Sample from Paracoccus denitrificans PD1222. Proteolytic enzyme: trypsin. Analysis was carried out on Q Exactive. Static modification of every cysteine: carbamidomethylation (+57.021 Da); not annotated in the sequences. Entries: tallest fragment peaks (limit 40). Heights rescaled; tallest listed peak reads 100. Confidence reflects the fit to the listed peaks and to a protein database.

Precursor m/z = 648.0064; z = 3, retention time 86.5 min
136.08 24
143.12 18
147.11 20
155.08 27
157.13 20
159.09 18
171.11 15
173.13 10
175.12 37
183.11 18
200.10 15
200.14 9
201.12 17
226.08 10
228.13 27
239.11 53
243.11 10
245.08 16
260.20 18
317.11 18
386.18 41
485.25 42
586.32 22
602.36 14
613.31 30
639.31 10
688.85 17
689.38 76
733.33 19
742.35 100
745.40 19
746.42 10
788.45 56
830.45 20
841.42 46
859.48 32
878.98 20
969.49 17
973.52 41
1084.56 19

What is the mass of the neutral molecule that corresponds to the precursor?
Taking the proton mass 1.00728 off the m/z and then multiplying by 3 gives 1940.997 Da.

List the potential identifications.
THFVQEVQNAVSNDLLK, 99%

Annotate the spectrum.
internal AV-CO = 143.12 | y1 = 147.11 | internal AV = 171.11 | internal VQ-CO = 200.14 | internal VQ = 228.13 | b2 = 239.11 | internal QN = 243.11 | y2 = 260.20 | internal SND = 317.11 | b3 = 386.18 | b4 = 485.25 | y5 = 602.36 | b5 = 613.31 | y6 = 689.38 | b6 = 742.35 | y7 = 788.45 | b7 = 841.42 | y8 = 859.48 | b8 = 969.49 | y9 = 973.52 | y10-NH3 = 1084.56